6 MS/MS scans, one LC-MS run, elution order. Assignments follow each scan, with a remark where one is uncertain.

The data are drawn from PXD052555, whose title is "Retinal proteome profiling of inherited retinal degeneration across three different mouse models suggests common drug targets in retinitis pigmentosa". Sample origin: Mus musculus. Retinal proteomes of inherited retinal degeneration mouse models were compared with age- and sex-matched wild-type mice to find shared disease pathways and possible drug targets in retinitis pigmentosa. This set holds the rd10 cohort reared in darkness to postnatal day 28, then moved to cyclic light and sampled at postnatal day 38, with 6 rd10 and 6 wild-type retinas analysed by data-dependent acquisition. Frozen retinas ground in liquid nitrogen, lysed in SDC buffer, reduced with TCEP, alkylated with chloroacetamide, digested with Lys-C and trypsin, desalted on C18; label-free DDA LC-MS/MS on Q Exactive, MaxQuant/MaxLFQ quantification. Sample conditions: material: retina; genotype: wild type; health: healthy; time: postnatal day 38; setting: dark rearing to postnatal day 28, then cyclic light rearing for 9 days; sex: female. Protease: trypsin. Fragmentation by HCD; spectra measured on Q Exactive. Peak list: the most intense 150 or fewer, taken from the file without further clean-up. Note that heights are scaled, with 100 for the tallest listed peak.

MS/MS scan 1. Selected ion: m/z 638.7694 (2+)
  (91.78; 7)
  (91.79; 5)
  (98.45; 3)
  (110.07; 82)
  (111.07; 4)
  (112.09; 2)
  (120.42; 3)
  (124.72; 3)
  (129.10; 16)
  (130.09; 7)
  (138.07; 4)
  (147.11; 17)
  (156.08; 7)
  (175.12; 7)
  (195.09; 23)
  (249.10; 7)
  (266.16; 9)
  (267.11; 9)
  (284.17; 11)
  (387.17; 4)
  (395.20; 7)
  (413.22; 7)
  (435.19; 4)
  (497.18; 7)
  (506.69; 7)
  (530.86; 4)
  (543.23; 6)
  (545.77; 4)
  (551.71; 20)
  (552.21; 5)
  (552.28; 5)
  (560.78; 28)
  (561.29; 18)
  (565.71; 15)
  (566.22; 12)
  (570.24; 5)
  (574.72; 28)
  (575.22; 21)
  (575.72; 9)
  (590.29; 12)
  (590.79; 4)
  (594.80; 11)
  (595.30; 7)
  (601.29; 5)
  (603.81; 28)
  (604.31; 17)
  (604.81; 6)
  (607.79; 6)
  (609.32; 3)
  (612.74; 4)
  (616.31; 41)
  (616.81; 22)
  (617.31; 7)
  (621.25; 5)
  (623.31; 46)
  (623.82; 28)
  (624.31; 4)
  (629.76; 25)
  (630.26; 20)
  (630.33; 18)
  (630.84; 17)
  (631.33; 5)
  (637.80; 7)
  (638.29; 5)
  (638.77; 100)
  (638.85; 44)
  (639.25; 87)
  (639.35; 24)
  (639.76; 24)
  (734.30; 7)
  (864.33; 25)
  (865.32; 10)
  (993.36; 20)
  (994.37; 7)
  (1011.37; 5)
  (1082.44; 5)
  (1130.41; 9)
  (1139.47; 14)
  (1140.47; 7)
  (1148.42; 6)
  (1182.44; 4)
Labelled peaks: 147.11 is y1+ | 284.17 is y2+ | 413.22 is y3+ | 734.30 is y6+ | 1082.44 is y9+ | 1139.47 is y10+ | 570.24 is y10++ | 195.09 is b2+ | 543.23 is b5+ | 864.33 is b8+ | 993.36 is b9+ | 497.18 is b9++ | 1130.41 is b10+ | 565.71 is b10++ | 129.10 is y1-H2O+ | 130.09 is y1-NH3+ | 266.16 is y2-H2O+ | 395.20 is y3-H2O+ | 629.76 is parent-H2O++ | 638.77 is parent++ | 249.10 is internal EH-H2O | 267.11 is internal EH | 110.07 is Imm-H | 111.07 is Imm-H iso1 | 566.22 is b10++ iso1 | 630.26 is parent-H2O++ iso1 | 1140.47 is y10+ iso1
Best candidate: HGGYQPSDEHK + a sodium ion in place of a proton (+21.982 Da) (site open)
Match confidence: fairly high
Competing matches: none in contention

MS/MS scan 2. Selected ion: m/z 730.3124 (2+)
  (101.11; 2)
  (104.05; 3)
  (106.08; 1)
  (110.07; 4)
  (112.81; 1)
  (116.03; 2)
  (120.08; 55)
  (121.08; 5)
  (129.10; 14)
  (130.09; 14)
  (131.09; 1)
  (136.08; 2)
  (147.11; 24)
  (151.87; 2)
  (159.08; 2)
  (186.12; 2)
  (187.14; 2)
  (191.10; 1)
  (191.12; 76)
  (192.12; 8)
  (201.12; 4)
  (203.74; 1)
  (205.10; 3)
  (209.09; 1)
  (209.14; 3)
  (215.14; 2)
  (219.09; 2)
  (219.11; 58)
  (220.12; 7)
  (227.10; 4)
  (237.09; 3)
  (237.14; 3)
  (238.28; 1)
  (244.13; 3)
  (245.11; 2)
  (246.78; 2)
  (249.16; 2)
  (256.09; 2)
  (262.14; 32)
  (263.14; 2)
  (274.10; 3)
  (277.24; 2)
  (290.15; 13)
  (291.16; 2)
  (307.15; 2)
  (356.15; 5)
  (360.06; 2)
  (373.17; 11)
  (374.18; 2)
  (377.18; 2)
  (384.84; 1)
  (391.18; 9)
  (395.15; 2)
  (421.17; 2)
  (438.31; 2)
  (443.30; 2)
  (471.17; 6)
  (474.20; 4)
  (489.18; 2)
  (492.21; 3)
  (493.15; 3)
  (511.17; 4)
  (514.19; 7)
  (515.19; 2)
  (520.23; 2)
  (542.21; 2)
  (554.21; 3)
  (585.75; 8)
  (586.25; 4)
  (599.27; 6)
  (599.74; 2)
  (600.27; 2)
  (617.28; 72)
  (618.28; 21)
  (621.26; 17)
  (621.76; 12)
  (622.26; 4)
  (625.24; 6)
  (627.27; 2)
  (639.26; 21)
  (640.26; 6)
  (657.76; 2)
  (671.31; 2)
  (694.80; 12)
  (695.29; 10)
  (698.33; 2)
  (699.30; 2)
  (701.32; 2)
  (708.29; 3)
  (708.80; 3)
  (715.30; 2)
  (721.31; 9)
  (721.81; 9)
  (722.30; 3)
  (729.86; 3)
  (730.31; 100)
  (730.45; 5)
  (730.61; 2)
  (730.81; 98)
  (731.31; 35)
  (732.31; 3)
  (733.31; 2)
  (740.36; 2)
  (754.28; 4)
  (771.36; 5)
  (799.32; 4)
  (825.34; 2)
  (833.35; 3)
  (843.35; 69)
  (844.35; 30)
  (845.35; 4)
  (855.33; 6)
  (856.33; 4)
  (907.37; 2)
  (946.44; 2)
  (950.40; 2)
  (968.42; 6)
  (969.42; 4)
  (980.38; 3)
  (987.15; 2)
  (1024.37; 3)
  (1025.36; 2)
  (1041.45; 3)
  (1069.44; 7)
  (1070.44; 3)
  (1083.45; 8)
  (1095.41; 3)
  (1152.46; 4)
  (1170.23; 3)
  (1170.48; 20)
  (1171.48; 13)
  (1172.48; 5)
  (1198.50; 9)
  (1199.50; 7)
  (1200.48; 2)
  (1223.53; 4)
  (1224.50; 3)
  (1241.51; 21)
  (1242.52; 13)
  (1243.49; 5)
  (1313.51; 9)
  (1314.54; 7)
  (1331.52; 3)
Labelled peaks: 147.11 is y1+ | 262.14 is y2+ | 391.18 is y3+ | 520.23 is y4+ | 617.28 is y5+ | 754.28 is y6+ | 855.33 is y7+ | 968.42 is y8+ | 1083.45 is y9+ | 1170.48 is y10+ | 585.75 is y10++ | 1241.51 is y11+ | 621.26 is y11++ | 694.80 is y12++ | 219.11 is b2+ | 290.15 is b3+ | 377.18 is b4+ | 492.21 is b5+ | 843.35 is b8+ | 1069.44 is b10+ | 1198.50 is b11+ | 1313.51 is b12+ | 129.10 is y1-H2O+ | 130.09 is y1-NH3+ | 244.13 is y2-H2O+ | 245.11 is y2-NH3+ | 373.17 is y3-H2O+ | 599.27 is y5-H2O+ | 950.40 is y8-H2O+ | 1152.46 is y10-H2O+ | 1224.50 is y11-NH3+ | 474.20 is b5-H2O+ | 825.34 is b8-H2O+ | 191.12 is a2+ | 1041.45 is a10+ | 721.31 is parent-H2O++ | 721.81 is parent-NH3++ | 730.31 is parent++ | 159.08 is internal AS | 187.14 is internal IT-CO | 209.09 is internal PE-H2O | 215.14 is internal IT | 227.10 is internal PE | 256.09 is internal ASD-H2O | 274.10 is internal ASD | 356.15 is internal PEE | 421.17 is internal FASD | 471.17 is internal PEED | 493.15 is internal D[+21.9819]PEE | 101.11 is Imm-K | 120.08 is Imm-F | 121.08 is Imm-F iso1 | 131.09 is y1-NH3+ iso1 | 192.12 is a2+ iso1 | 220.12 is b2+ iso1 | 263.14 is y2+ iso1 | 374.18 is y3-H2O+ iso1 | 586.25 is y10++ iso1 | 600.27 is y5-H2O+ iso1 | 618.28 is y5+ iso1 | 621.76 is y11++ iso1 | 622.26 is y11++ iso2 | 695.29 is y12++ iso1 | 730.81 is parent++ iso1 | 731.31 is parent++ iso2 | 844.35 is b8+ iso1 | 845.35 is b8+ iso2 | 856.33 is y7+ iso1 | 969.42 is y8+ iso1 | 1070.44 is b10+ iso1 | 1171.48 is y10+ iso1 | 1172.48 is y10+ iso2 | 1199.50 is b11+ iso1 | 1242.52 is y11+ iso1
Best candidate: AFASDITDPEEDK with a sodium ion in place of a proton (+21.982 Da) (unlocalised)
Match confidence: fairly high
Competing matches: none in contention

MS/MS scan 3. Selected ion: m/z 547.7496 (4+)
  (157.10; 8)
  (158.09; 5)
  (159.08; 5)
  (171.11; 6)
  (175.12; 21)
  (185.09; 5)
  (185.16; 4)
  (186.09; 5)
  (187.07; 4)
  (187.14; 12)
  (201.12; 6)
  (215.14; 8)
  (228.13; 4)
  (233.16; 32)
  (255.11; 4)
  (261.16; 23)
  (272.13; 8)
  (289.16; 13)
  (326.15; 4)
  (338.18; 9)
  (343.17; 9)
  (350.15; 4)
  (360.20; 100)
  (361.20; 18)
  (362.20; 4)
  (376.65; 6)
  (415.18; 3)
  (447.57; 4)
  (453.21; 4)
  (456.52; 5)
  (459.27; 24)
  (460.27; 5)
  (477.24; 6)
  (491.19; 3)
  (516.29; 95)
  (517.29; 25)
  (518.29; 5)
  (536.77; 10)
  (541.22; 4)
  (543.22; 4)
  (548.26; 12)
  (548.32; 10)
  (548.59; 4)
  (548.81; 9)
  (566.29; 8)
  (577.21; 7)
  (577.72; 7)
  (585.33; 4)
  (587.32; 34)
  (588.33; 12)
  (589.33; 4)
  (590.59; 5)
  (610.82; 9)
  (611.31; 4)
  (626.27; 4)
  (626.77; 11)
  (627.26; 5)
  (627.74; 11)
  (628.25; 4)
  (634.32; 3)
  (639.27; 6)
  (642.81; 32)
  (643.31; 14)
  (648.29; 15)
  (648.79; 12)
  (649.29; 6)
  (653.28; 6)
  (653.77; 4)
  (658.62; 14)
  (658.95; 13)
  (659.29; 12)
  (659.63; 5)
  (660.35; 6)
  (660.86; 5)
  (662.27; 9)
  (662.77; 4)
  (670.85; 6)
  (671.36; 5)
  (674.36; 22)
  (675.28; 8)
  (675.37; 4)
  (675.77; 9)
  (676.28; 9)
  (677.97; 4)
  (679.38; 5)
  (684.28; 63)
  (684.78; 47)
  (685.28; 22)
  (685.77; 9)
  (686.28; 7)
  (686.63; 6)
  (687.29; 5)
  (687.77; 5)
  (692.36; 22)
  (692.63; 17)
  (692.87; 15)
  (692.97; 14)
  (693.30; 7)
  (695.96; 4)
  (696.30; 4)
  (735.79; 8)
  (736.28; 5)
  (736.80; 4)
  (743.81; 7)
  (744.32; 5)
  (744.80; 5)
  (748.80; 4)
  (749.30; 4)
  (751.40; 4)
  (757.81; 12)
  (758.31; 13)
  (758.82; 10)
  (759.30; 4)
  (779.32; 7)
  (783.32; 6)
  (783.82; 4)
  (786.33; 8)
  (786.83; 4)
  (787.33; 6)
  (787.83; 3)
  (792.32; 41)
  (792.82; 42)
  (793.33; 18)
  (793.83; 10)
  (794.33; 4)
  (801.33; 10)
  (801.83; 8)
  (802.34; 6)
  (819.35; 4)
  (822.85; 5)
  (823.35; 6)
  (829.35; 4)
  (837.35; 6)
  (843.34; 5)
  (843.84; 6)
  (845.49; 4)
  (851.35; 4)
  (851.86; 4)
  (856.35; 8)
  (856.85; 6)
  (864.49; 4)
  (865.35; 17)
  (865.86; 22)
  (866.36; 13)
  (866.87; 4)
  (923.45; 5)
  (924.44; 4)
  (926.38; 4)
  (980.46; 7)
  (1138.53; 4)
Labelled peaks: 175.12 is y1+ | 289.16 is y2+ | 360.20 is y3+ | 459.27 is y4+ | 516.29 is y5+ | 587.32 is y6+ | 674.36 is y7+ | 590.59 is y16+++ | 658.62 is y18+++ | 215.14 is b2+ | 626.77 is b11++ | 684.28 is b12++ | 757.81 is b13++ | 801.33 is b14++ | 865.35 is b16++ | 158.09 is y1-NH3+ | 272.13 is y2-NH3+ | 343.17 is y3-NH3+ | 675.28 is b12-H2O++ | 675.77 is b12-NH3++ | 748.80 is b13-H2O++ | 749.30 is b13-NH3++ | 792.32 is b14-H2O++ | 856.35 is b16-H2O++ | 187.14 is a2+ | 157.10 is internal GV | 159.08 is internal TG | 171.11 is internal VA | 186.09 is internal AN | 228.13 is internal NI | 361.20 is y3+ iso1 | 362.20 is y3+ iso2 | 460.27 is y4+ iso1 | 517.29 is y5+ iso1 | 518.29 is y5+ iso2 | 588.33 is y6+ iso1 | 589.33 is y6+ iso2 | 658.95 is y18+++ iso1 | 659.29 is y18+++ iso2 | 659.63 is y18+++ iso3 | 676.28 is b12-NH3++ iso1 | 684.78 is b12++ iso1 | 685.28 is b12++ iso2 | 685.77 is b12++ iso3 | 758.31 is b13++ iso1 | 792.82 is b14-H2O++ iso1 | 793.33 is b14-H2O++ iso2 | 793.83 is b14-H2O++ iso3 | 801.83 is b14++ iso1 | 802.34 is b14++ iso2 | 856.85 is b16-H2O++ iso1 | 865.86 is b16++ iso1 | 866.36 is b16++ iso2 | 866.87 is b16++ iso3
Best candidate: LTGFHETSNINDFSAGVANR plus a calcium ion in place of two protons (+37.947 Da), site not determined
Match confidence: fairly high
Competing matches: none in contention

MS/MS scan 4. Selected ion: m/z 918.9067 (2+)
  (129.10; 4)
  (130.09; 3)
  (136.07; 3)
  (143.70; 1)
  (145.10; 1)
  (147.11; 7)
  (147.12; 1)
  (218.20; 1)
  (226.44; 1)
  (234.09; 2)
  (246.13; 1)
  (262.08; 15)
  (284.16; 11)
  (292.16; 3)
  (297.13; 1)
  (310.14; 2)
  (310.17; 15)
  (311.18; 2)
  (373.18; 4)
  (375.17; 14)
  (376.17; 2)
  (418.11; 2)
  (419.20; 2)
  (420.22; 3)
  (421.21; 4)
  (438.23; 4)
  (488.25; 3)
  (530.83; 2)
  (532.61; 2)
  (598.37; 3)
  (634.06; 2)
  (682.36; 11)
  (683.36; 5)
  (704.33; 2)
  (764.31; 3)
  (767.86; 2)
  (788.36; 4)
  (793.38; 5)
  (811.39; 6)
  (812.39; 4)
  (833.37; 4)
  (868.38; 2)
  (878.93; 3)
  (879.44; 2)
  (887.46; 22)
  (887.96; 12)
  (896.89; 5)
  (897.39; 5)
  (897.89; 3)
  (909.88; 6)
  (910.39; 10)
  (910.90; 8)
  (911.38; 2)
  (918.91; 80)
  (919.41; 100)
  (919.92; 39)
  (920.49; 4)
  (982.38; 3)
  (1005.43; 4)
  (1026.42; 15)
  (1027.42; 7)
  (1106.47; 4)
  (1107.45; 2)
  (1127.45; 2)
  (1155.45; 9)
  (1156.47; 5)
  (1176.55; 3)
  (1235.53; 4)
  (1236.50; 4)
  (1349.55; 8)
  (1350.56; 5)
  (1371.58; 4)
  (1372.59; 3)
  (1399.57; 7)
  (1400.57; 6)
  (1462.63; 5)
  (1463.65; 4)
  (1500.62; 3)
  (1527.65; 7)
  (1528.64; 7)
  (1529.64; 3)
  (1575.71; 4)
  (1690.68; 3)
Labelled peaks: 147.11 is y1+ | 310.17 is y2+ | 438.23 is y3+ | 682.36 is y5+ | 811.39 is y6+ | 1005.43 is y8+ | 1106.47 is y9+ | 1235.53 is y10+ | 1349.55 is y11+ | 1462.63 is y12+ | 1575.71 is y13+ | 788.36 is y13++ | 868.38 is y14++ | 262.08 is b2+ | 375.17 is b3+ | 488.25 is b4+ | 1026.42 is b9+ | 1155.45 is b10+ | 1399.57 is b12+ | 1527.65 is b13+ | 1690.68 is b14+ | 129.10 is y1-H2O+ | 130.09 is y1-NH3+ | 292.16 is y2-H2O+ | 420.22 is y3-H2O+ | 421.21 is y3-NH3+ | 793.38 is y6-H2O+ | 234.09 is a2+ | 1371.58 is a12+ | 909.88 is parent-H2O++ | 910.39 is parent-NH3++ | 918.91 is parent++ | 373.18 is internal PFQ | 136.07 is Imm-Y | 311.18 is y2+ iso1 | 376.17 is b3+ iso1 | 683.36 is y5+ iso1 | 910.90 is parent-NH3++ iso1 | 919.41 is parent++ iso1 | 919.92 is parent++ iso2 | 1027.42 is b9+ iso1 | 1156.47 is b10+ iso1 | 1350.56 is y11+ iso1 | 1372.59 is a12+ iso1 | 1400.57 is b12+ iso1
Best candidate: TC[+57.0215]LLNETGDEPFQYK plus a sodium ion in place of a proton (+21.982 Da), site not determined
Match confidence: fairly high
Competing matches: none in contention

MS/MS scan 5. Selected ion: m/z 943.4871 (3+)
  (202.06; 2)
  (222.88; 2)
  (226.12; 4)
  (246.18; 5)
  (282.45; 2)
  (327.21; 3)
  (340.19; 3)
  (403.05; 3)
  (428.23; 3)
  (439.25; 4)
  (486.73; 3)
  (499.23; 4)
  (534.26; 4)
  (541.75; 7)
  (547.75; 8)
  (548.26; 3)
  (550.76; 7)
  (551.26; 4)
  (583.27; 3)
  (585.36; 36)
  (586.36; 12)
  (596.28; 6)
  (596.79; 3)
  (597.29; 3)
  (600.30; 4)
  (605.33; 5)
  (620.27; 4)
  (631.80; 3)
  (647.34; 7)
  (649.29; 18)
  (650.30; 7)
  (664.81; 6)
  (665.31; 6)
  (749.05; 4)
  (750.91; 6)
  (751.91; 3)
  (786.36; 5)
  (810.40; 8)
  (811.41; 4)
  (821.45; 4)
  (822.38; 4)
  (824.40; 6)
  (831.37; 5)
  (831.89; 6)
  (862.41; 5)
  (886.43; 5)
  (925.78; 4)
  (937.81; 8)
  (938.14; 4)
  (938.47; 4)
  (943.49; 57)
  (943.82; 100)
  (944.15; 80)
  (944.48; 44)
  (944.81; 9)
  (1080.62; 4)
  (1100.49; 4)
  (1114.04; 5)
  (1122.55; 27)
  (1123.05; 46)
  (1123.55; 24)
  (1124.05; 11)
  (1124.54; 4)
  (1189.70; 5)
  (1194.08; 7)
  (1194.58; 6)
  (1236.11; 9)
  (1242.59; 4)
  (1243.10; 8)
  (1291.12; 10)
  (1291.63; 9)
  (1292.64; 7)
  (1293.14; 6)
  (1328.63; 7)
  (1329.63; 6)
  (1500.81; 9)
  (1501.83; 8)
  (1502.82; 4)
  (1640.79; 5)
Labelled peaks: 246.18 is y2+ | 585.36 is y5+ | 821.45 is y7+ | 1189.70 is y11+ | 1500.81 is y14+ | 750.91 is y14++ | 534.26 is b4+ | 649.29 is b5+ | 786.36 is b6+ | 486.73 is b8++ | 1100.49 is b9+ | 550.76 is b9++ | 600.30 is b10++ | 1328.63 is b11+ | 664.81 is b11++ | 1122.55 is b20++ | 541.75 is b9-H2O++ | 1114.04 is b20-NH3++ | 937.81 is parent-NH3+++ | 340.19 is internal PEL | 439.25 is internal PELV | 551.26 is b9++ iso1 | 586.36 is y5+ iso1 | 650.30 is b5+ iso1 | 665.31 is b11++ iso1 | 938.14 is parent-NH3+++ iso1 | 1123.05 is b20++ iso1 | 1123.55 is b20++ iso2 | 1124.05 is b20++ iso3 | 1329.63 is b11+ iso1
Best candidate: RDYVDHVSQVEPVDGVVLVDPELVK with a sodium ion in place of a proton (+21.982 Da) (unlocalised)
Match confidence: low
Competing matches: none in contention

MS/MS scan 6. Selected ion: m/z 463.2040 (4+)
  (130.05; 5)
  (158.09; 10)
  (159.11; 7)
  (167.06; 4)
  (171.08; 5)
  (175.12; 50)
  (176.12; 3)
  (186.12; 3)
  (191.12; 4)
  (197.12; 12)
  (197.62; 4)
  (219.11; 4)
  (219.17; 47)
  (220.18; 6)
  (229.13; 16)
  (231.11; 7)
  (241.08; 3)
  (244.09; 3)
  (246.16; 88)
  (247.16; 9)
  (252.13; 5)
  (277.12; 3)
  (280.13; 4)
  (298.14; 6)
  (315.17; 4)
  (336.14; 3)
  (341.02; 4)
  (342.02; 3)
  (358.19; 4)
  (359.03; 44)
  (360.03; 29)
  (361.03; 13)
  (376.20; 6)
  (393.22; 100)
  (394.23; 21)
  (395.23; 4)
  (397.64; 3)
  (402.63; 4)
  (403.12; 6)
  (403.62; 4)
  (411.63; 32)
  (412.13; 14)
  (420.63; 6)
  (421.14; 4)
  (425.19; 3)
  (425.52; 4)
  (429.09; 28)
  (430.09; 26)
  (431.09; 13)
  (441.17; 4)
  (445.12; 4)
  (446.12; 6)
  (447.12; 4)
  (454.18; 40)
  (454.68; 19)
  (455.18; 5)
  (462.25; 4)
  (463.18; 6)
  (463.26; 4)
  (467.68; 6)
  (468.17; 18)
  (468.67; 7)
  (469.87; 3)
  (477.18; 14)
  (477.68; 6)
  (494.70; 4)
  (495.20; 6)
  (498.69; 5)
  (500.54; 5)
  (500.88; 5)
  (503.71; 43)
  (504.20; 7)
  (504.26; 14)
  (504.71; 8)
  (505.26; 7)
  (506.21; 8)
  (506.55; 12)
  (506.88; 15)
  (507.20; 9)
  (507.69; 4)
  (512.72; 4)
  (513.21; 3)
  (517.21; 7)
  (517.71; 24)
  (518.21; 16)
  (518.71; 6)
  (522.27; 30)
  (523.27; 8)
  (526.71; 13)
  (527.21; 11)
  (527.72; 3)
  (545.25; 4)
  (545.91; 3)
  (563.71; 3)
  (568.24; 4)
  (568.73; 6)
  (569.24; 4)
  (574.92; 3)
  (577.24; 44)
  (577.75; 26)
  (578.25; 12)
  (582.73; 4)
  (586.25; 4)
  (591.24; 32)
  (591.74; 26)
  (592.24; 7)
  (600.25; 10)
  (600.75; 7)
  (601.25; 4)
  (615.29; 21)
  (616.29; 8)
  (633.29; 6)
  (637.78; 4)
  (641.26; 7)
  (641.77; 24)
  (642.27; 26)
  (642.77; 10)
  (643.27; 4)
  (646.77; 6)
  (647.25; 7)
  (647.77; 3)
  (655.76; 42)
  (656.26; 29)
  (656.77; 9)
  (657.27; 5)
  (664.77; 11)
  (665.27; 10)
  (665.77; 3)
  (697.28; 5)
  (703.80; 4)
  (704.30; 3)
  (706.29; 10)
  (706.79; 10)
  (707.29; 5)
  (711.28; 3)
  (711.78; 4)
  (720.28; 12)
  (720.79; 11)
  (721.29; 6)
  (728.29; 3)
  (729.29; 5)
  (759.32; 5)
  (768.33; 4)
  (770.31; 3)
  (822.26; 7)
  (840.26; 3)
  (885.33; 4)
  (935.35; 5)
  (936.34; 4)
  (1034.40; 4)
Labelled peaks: 175.12 is y1+ | 246.16 is y2+ | 393.22 is y3+ | 197.12 is y3++ | 522.27 is y4+ | 703.80 is y11++ | 840.26 is b7+ | 158.09 is y1-NH3+ | 229.13 is y2-NH3+ | 376.20 is y3-NH3+ | 504.26 is y4-H2O+ | 759.32 is y12-NH3++ | 298.14 is b3-H2O+ | 822.26 is b7-H2O+ | 1034.40 is b9-H2O+ | 315.17 is internal SVQ | 176.12 is y1+ iso1 | 197.62 is y3++ iso1 | 247.16 is y2+ iso1 | 394.23 is y3+ iso1 | 395.23 is y3+ iso2 | 505.26 is y4-H2O+ iso1 | 523.27 is y4+ iso1 | 704.30 is y11++ iso1
Best candidate: ESVQDENLVFEEFAR with a calcium ion in place of two protons (+37.947 Da); the site is not settled
Match confidence: low
Competing matches: none in contention